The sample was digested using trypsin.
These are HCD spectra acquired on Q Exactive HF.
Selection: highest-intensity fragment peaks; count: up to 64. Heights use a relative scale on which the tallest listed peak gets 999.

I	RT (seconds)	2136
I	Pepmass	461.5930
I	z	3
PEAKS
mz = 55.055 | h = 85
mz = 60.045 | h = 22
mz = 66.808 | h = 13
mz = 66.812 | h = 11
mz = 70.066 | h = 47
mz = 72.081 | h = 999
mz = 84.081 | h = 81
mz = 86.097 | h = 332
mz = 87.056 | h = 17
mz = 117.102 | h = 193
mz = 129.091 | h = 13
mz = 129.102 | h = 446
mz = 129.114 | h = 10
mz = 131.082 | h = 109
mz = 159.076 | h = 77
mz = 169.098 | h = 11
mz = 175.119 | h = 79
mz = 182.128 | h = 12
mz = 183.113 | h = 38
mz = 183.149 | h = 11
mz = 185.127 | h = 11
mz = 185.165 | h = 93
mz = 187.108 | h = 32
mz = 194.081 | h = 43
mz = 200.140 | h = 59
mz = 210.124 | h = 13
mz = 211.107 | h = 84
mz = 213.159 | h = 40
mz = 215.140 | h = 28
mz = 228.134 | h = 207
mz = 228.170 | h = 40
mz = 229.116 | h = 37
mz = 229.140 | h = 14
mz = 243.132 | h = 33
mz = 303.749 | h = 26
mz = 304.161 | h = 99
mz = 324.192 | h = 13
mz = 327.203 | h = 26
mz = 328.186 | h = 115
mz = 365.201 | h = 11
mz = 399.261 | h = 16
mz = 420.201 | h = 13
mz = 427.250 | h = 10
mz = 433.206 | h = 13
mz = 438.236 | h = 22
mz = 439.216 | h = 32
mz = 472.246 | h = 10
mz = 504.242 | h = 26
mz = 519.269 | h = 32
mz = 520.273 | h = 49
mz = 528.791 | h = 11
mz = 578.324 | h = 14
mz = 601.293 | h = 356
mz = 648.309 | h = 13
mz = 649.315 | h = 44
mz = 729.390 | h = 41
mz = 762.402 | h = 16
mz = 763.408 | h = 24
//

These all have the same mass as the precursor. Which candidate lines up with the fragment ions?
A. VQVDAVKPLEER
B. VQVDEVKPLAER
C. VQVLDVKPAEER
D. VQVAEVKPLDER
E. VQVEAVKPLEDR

(C)

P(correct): 99%
Peak labels:
- y1, 175.119
- y2, 304.161
- y3, 433.206
- y4, 504.242
- y5, 601.293
- y6, 729.390
- y6^2+, 365.201
- y8^2+, 472.246
- y9^2+, 528.791
- y10^2+, 578.324
- b2, 228.134
- b3, 327.203
- y9-NH3^2+, 520.273
- b2-H2O, 210.124
- b2-NH3, 211.107
- a2, 200.140
- internal-PA, 169.098
- internal-VL-CO, 185.165
- internal-VL, 213.159
- internal-VK, 228.170
- internal-LD, 229.116
- internal-VLD, 328.186
- imm. P, 70.066
- imm. V, 72.081
- imm. K-NH3, 84.081
- imm. L/I, 86.097
- imm. R, 129.114
- b2 M+1, 229.140